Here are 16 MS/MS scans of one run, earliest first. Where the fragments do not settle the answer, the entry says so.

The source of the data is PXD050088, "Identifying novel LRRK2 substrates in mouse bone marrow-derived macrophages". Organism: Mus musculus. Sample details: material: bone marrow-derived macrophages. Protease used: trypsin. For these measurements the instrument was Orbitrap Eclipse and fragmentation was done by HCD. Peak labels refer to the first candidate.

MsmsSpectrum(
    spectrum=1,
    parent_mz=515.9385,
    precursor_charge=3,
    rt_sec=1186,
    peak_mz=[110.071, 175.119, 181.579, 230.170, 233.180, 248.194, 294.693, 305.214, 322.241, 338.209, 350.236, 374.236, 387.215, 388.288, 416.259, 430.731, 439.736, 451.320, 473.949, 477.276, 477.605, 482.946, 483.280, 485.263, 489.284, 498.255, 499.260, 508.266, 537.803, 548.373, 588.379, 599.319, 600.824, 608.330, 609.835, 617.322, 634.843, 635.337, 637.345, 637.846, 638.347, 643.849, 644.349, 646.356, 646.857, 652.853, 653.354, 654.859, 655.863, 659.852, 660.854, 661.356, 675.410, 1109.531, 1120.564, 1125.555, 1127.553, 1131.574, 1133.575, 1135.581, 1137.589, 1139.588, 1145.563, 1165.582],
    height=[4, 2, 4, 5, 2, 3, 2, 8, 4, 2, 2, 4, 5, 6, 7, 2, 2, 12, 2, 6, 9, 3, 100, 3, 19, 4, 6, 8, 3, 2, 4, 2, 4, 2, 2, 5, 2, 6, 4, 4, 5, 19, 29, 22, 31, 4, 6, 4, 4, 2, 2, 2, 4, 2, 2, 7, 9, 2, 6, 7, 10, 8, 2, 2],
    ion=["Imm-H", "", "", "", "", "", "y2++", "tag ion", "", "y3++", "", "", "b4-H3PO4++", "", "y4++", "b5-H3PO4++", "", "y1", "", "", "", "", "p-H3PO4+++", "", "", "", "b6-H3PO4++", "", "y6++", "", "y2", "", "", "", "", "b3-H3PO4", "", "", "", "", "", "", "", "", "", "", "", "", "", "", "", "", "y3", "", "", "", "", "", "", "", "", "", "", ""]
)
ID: [TMTpro]-S[Phospho]QDRSHK[TMTpro]
Est. probability: 99%

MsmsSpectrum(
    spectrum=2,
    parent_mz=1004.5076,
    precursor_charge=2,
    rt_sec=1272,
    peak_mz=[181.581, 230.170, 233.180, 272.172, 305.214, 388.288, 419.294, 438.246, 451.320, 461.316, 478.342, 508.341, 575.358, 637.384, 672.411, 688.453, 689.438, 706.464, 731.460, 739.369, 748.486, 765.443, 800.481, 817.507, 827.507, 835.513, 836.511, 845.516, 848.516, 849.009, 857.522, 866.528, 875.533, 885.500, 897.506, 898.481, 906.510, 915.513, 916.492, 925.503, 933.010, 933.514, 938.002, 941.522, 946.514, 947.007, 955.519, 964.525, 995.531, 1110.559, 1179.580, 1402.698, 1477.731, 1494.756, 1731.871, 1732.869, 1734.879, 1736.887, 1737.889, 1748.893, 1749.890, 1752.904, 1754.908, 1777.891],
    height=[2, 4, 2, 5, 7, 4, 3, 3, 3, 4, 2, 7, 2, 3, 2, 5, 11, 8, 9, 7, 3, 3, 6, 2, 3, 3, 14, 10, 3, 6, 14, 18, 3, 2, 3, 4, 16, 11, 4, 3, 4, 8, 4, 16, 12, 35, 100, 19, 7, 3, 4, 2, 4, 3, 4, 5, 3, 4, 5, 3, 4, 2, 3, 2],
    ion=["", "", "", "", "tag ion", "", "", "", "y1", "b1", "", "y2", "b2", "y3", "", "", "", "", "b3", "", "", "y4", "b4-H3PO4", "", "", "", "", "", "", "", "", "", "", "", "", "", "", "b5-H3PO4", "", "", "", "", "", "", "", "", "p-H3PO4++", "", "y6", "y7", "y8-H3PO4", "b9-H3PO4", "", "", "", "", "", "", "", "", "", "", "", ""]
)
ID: [TMTpro]-RNRS[Phospho]DTEQEGK[TMTpro]
Est. probability: 90%
Competing matches: [TMTpro]-RNRSDT[Phospho]EQEGK[TMTpro] (5%)

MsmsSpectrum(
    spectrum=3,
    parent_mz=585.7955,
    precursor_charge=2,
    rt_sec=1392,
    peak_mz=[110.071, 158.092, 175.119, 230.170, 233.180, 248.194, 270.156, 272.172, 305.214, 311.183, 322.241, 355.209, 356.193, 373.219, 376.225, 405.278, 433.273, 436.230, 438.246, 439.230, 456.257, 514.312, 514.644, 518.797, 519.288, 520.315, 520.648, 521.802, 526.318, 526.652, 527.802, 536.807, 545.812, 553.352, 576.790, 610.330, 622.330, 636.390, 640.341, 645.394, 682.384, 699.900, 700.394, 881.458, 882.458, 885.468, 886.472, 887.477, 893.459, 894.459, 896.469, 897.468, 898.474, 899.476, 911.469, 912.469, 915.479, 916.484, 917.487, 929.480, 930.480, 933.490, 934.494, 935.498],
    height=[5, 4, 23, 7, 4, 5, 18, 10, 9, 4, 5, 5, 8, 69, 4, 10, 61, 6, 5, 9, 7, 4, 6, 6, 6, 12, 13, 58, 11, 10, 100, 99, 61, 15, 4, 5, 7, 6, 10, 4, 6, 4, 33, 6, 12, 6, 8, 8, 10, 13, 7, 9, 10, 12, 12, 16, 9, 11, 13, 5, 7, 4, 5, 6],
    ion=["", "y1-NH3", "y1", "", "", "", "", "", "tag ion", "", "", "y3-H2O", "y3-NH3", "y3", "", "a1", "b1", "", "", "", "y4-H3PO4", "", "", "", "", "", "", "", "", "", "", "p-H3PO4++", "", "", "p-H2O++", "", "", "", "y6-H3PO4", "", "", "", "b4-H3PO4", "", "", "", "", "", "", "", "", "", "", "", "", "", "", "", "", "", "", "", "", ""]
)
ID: [TMTpro]-QPST[Phospho]PTR
Est. probability: 90%

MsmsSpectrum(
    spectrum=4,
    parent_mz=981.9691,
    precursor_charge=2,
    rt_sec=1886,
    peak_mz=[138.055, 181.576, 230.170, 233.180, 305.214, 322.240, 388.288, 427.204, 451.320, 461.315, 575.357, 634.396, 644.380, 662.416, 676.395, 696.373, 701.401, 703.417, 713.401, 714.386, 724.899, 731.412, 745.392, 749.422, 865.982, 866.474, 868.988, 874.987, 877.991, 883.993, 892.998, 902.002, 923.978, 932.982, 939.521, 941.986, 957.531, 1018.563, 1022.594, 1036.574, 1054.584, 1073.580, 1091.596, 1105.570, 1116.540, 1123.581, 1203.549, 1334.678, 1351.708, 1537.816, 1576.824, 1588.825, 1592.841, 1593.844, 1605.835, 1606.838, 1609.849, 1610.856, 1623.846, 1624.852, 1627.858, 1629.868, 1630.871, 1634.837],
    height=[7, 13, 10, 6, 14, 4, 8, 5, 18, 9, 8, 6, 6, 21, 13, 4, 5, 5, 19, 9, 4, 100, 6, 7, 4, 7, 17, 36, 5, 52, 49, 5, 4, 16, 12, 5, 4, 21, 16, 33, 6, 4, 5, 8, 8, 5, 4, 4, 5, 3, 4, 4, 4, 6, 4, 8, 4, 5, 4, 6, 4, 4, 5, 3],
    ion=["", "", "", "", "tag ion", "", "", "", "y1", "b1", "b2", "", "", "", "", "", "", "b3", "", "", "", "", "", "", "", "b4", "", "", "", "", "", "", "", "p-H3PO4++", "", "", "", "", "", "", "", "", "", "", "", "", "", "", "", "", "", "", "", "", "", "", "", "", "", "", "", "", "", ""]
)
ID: [TMTpro]-RNQYQS[Phospho]SS[Phospho]PK[TMTpro]
Est. probability: 50%
Competing matches: [TMTpro]-RNQYQSS[Phospho]S[Phospho]PK[TMTpro] (15%); [TMTpro]-RNQYQS[Phospho]S[Phospho]SPK[TMTpro] (10%)

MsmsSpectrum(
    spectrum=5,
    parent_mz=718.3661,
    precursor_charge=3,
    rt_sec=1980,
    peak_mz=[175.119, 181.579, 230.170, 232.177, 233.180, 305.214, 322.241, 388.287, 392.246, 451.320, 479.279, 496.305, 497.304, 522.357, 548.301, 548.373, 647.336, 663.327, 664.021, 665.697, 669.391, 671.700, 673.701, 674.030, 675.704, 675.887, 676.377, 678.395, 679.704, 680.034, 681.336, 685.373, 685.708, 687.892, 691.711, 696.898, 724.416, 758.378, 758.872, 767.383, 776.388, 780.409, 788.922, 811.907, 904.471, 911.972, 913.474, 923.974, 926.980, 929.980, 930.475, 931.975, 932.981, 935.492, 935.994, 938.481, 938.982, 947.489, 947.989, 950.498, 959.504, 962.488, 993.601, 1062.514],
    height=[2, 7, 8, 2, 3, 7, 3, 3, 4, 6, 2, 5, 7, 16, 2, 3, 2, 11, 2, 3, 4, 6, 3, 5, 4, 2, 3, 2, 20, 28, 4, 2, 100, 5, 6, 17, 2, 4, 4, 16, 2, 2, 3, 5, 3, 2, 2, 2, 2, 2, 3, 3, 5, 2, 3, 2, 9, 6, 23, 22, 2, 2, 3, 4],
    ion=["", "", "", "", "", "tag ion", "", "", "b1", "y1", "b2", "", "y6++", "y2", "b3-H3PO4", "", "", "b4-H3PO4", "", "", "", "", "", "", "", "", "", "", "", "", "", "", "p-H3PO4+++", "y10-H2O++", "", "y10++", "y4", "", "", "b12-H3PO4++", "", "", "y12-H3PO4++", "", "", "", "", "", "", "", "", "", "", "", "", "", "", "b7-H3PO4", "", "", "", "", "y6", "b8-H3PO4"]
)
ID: [TMTpro]-SSS[Phospho]DAGRDRLSDAK[TMTpro]
Est. probability: 98%

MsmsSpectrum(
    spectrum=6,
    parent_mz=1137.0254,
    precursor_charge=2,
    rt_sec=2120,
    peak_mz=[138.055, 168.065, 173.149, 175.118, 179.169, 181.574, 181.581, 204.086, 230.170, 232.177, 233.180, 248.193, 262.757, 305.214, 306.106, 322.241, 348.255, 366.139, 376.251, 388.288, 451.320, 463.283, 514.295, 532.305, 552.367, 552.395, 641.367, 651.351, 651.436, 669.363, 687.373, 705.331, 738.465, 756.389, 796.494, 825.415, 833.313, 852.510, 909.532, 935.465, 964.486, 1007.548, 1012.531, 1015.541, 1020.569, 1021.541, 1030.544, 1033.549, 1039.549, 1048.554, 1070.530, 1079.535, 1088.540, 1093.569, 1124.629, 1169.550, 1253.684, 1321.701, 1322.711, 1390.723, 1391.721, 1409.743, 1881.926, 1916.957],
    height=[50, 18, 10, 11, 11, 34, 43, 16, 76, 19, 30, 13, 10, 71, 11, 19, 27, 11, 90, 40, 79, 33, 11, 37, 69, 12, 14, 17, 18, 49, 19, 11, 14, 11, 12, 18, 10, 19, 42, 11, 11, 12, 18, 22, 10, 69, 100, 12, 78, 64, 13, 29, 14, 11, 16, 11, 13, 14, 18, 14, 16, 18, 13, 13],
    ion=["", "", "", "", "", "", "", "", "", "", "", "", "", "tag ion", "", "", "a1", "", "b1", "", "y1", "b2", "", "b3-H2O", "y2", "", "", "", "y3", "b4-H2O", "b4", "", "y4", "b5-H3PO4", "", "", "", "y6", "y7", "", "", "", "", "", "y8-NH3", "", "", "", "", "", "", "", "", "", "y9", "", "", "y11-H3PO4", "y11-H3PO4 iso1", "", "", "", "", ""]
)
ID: [TMTpro]-ASSHS[Phospho]S[Phospho]QSQGGGSVTK[TMTpro]
Est. probability: 90%

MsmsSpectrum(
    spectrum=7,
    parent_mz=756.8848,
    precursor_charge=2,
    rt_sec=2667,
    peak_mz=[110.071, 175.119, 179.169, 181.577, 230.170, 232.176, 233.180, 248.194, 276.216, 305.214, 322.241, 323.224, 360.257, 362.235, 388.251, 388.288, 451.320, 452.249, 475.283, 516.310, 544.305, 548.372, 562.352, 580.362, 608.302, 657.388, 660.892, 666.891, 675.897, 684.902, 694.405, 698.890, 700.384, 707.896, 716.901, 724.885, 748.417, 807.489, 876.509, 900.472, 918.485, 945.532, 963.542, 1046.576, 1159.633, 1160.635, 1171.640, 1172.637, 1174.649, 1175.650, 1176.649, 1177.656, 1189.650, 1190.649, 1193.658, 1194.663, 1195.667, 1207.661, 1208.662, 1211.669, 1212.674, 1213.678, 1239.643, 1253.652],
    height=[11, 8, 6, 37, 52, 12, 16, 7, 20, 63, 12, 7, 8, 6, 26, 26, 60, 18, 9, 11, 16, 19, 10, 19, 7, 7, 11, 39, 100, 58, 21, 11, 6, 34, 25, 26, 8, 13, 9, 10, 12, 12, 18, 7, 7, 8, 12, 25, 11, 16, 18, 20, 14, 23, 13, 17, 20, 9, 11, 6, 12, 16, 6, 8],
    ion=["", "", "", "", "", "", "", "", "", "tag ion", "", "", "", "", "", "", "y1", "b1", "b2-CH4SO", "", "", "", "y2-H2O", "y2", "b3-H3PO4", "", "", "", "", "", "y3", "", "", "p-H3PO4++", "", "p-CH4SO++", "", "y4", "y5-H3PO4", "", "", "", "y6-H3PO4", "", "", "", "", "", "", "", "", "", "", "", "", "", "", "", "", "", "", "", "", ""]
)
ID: [TMTpro]-M[Oxidation]SS[Phospho]LNEK[TMTpro]
Est. probability: 85%
Competing matches: [TMTpro]-M[Oxidation]S[Phospho]SLNEK[TMTpro] (15%)

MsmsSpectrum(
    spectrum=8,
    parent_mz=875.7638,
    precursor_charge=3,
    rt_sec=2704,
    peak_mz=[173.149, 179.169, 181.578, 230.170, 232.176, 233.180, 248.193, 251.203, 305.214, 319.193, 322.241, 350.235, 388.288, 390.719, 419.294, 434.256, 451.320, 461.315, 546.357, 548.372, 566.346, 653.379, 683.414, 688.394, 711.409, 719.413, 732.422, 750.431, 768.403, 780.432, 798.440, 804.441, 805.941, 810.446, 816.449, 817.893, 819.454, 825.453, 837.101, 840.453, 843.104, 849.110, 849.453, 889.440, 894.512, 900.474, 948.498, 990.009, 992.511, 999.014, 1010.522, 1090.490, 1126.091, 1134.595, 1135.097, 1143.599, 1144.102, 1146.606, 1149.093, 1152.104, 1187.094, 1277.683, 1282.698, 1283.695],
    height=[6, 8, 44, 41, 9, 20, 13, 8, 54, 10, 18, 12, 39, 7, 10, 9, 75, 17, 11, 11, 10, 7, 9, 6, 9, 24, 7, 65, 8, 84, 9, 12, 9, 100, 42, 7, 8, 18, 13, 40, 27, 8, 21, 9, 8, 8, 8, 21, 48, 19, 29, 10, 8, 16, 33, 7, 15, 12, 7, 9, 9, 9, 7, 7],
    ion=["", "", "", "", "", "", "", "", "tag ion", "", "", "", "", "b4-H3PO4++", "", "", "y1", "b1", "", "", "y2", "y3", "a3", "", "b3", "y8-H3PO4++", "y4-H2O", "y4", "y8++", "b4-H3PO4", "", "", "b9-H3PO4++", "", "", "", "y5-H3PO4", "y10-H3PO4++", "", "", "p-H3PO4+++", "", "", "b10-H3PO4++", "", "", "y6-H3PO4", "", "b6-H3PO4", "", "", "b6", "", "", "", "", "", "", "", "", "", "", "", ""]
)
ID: [TMTpro]-RSYS[Phospho]PDGK[TMTpro]ES[Phospho]PSDK[TMTpro]
Est. probability: 98%

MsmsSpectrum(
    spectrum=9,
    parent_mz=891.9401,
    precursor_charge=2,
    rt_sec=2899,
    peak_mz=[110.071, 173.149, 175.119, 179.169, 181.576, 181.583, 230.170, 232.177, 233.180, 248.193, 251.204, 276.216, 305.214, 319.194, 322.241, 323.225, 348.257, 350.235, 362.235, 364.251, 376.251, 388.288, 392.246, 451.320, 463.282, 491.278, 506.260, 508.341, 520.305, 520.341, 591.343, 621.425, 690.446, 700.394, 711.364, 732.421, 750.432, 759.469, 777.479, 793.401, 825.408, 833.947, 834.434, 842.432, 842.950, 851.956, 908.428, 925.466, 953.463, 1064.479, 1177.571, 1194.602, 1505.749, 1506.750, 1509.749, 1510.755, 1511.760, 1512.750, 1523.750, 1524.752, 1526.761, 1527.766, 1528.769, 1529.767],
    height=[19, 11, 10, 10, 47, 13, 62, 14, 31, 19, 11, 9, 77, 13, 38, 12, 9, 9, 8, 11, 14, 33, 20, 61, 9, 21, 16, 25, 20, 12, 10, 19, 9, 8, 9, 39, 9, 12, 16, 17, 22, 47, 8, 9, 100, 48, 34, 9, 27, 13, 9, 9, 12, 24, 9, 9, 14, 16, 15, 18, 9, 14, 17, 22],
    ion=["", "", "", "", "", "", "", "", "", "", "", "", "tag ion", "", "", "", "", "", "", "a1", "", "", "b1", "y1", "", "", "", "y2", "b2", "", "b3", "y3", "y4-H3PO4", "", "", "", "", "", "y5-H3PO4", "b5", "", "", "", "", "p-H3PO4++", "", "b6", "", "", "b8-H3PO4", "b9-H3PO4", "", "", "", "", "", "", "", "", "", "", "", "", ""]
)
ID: [TMTpro]-SQASDDSS[Phospho]LGK[TMTpro]
Est. probability: 85%
Competing matches: [TMTpro]-SQASDDS[Phospho]SLGK[TMTpro] (15%)

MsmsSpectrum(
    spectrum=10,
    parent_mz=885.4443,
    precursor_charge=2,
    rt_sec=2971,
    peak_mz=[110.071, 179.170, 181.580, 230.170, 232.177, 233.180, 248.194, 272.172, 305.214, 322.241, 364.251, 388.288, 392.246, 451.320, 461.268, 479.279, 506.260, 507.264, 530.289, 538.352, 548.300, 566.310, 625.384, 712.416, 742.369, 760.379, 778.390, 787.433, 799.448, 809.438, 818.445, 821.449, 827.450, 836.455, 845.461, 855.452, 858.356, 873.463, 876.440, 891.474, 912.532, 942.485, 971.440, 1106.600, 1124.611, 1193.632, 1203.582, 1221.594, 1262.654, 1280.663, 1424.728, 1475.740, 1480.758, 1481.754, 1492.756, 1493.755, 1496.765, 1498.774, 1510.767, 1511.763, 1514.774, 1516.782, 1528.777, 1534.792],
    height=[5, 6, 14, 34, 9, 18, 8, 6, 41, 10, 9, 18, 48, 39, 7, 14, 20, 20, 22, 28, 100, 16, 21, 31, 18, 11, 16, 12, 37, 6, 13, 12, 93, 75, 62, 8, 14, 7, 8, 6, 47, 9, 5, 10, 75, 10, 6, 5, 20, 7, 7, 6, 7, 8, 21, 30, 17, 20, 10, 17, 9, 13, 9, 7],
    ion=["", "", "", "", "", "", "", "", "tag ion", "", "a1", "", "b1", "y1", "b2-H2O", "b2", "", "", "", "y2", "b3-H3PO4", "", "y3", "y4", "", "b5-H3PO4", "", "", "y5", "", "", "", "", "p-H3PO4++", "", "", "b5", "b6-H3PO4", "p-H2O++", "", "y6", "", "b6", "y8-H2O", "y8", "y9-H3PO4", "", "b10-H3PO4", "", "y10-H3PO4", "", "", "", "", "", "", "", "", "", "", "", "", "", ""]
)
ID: [TMTpro]-SSS[Phospho]PDLSSSSK[TMTpro]
Est. probability: 99%

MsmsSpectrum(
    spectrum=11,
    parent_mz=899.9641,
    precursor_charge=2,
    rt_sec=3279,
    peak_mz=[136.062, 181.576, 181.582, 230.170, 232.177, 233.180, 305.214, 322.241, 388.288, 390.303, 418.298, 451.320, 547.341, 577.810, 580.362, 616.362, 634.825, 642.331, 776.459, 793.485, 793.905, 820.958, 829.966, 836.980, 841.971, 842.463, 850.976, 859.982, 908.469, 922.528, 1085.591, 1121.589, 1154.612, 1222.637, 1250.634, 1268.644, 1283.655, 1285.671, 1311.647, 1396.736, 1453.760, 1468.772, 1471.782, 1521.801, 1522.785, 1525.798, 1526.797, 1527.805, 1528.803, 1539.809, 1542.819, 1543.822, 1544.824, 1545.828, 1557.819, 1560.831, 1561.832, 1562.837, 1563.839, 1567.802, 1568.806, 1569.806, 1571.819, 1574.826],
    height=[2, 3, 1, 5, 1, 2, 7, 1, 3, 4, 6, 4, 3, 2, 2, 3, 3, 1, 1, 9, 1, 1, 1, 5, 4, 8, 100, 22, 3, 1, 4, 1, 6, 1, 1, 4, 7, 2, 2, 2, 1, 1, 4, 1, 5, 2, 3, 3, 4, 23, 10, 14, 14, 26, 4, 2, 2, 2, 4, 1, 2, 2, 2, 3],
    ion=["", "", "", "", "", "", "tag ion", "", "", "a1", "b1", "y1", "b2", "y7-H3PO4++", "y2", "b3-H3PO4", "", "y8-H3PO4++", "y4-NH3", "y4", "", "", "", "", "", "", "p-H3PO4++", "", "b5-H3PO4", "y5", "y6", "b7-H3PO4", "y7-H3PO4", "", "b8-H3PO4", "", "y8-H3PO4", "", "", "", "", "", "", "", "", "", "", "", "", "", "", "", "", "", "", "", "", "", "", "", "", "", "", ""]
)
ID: [TMTpro]-IES[Phospho]YEGREK[TMTpro]
Est. probability: 99%

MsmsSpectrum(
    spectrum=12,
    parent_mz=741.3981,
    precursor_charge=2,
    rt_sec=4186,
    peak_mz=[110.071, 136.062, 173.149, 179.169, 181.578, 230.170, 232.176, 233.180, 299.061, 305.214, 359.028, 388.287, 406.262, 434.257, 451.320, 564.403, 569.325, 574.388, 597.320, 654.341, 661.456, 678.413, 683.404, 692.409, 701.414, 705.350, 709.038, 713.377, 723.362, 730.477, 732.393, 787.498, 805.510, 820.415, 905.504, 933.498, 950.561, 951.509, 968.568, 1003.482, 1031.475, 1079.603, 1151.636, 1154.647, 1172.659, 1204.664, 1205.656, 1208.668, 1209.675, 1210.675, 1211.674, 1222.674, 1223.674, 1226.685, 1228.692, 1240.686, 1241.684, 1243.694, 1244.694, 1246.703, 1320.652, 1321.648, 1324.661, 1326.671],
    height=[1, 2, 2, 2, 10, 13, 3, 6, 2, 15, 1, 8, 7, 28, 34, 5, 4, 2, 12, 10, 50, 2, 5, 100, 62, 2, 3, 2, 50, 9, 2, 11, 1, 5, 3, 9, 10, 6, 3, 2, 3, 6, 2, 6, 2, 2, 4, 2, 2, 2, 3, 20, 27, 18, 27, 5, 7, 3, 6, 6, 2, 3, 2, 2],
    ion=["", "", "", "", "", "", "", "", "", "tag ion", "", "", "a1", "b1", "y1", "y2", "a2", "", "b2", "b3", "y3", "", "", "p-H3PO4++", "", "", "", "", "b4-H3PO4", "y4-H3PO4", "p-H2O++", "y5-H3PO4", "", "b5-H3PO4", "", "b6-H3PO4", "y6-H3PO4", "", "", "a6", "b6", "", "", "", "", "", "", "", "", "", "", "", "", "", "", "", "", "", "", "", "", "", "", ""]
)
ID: [TMTpro]-EYGS[Phospho]PLK[TMTpro]
Est. probability: 99%

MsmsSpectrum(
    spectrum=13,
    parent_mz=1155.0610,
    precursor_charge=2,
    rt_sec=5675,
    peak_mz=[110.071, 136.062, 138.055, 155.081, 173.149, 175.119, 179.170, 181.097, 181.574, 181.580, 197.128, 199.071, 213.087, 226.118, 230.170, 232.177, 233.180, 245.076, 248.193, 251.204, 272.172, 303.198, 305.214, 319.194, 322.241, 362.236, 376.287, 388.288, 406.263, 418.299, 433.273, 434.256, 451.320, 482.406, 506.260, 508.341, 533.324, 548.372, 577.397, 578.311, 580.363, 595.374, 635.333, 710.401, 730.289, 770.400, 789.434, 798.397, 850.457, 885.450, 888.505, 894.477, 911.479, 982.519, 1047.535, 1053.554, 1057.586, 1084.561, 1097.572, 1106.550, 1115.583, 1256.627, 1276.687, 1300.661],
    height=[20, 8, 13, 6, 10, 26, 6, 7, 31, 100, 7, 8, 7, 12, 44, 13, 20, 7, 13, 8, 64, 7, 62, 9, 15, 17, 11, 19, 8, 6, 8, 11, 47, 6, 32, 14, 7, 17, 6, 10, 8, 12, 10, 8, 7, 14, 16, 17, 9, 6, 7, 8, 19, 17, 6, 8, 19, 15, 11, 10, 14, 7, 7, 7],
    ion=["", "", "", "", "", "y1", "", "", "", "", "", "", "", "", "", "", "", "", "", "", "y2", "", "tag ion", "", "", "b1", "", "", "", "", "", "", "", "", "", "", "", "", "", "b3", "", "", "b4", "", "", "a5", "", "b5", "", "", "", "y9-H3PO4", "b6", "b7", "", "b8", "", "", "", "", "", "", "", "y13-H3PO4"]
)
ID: [TMTpro]-GSEGYLAATYPAVGQTS[Phospho]PR
Est. probability: 95%

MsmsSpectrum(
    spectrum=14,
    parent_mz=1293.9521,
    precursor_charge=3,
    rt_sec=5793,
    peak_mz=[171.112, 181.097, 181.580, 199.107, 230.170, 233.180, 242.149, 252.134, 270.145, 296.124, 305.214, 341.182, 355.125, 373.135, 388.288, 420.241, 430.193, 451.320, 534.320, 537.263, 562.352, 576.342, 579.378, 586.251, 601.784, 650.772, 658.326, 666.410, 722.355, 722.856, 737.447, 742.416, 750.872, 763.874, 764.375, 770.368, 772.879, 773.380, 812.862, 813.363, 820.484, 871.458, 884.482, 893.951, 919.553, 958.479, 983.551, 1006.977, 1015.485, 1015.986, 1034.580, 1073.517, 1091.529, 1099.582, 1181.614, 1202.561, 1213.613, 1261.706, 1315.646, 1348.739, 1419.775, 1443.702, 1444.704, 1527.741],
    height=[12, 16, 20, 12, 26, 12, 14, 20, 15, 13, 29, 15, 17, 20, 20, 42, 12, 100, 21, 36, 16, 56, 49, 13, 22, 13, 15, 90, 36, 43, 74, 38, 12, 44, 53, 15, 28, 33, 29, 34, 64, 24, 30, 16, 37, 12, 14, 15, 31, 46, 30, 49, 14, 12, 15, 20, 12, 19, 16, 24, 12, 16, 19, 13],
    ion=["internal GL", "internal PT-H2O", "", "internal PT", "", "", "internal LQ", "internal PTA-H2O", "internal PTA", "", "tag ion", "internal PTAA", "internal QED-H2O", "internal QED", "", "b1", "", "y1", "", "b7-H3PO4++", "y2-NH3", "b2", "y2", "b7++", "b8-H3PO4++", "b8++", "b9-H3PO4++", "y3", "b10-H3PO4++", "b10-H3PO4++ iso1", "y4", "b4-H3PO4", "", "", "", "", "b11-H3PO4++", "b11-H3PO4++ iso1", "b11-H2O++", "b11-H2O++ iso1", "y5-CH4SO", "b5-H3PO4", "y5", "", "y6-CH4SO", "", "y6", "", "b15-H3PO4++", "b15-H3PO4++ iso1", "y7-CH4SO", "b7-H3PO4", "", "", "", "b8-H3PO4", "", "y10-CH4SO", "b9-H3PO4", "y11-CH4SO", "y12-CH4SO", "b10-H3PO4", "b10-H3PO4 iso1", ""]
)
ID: [TMTpro]-DRPS[Phospho]ESDELQTIQEDPTAASGGLDVM[Oxidation]ASQK[TMTpro]
Est. probability: 60%
Competing matches: [TMTpro]-DRPSES[Phospho]DELQTIQEDPTAASGGLDVM[Oxidation]ASQK[TMTpro] (40%)

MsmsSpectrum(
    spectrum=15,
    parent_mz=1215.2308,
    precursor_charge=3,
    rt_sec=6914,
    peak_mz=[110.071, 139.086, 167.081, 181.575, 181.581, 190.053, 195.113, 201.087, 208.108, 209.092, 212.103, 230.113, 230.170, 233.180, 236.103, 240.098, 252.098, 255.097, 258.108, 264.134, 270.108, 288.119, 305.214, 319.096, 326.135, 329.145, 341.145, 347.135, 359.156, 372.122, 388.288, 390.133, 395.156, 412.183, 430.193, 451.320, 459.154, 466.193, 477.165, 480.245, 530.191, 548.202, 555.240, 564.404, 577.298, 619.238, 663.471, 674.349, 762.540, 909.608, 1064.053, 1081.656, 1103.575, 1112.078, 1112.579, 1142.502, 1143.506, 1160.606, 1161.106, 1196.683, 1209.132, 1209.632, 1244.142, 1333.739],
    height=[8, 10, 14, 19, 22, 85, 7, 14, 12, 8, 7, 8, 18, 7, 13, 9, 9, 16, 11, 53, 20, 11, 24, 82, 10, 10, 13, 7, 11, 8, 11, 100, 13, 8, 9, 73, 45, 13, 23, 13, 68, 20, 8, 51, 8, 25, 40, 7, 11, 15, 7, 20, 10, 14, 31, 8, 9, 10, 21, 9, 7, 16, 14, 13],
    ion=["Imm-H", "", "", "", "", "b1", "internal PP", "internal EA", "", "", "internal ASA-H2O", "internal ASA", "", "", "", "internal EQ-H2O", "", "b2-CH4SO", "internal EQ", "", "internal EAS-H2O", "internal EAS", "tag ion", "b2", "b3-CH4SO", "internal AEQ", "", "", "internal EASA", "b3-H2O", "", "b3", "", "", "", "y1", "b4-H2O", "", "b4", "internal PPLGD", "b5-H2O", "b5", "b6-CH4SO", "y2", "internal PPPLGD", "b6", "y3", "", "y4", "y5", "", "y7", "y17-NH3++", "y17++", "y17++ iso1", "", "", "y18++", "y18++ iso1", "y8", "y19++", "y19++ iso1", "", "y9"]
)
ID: [Acetyl]-M[Oxidation]EASAAEQPSS[Phospho]PPPPLGDHC[Carbamidomethyl]IHDGDFVVLK[TMTpro]
Est. probability: 80%
Competing matches: [Acetyl]-M[Oxidation]EASAAEQPS[Phospho]SPPPPLGDHC[Carbamidomethyl]IHDGDFVVLK[TMTpro] (20%)

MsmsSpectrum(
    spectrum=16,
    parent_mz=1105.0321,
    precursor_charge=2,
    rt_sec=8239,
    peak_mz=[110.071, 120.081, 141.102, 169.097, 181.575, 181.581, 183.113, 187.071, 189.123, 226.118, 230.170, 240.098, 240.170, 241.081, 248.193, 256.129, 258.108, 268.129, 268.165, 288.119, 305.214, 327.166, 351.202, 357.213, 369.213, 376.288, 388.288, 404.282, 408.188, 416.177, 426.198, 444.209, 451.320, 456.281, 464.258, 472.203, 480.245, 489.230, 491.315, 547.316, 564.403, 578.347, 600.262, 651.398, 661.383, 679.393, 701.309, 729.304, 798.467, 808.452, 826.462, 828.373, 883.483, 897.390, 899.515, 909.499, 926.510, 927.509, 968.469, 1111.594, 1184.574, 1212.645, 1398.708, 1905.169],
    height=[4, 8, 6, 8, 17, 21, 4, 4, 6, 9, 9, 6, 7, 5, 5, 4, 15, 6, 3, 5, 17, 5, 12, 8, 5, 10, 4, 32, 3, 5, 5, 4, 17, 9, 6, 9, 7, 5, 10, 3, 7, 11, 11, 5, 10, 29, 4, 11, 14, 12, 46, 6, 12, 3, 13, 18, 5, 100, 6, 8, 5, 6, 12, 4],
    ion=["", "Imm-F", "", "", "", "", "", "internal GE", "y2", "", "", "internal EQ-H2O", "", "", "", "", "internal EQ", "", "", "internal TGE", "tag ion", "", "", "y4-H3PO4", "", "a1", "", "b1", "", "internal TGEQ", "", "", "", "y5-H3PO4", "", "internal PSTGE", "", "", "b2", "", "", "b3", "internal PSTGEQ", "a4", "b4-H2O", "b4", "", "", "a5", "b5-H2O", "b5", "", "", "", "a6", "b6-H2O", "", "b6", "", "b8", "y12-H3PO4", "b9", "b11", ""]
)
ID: [TMTpro]-VSSTFTPSTGEQEVS[Phospho]VGL
Est. probability: 99%